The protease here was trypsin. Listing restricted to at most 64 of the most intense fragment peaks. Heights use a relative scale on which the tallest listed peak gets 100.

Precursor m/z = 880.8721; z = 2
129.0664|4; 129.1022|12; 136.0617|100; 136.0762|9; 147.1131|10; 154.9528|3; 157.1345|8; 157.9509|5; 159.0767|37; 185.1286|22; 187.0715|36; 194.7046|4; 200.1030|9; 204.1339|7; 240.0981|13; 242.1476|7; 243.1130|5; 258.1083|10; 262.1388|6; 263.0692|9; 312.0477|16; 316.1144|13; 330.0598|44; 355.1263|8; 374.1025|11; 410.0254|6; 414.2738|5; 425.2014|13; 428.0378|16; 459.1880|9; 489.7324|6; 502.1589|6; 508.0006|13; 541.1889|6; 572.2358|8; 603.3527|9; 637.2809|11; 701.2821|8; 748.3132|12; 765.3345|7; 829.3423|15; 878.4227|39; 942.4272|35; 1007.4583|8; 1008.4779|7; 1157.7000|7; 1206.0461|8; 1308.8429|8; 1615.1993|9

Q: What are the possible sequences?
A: DAEQDM[Oxidation]IIQEM[Oxidation]YDK
How sure: 99%

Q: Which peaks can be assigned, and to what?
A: y1-18 = 129.1022, immonium Y = 136.0762, y1 = 147.1131, a2 = 159.0767, b2 = 187.0715, y2 = 262.1388, b3 = 316.1144, y3 = 425.2014, b5-18 = 541.1889, y4 = 572.2358, y5-64 = 637.2809, y5 = 701.2821, y6 = 829.3423, y7-64 = 878.4227, y7 = 942.4272

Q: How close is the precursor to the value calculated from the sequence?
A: m/z calculated: 880.8713. Resulting error: +0.9 ppm.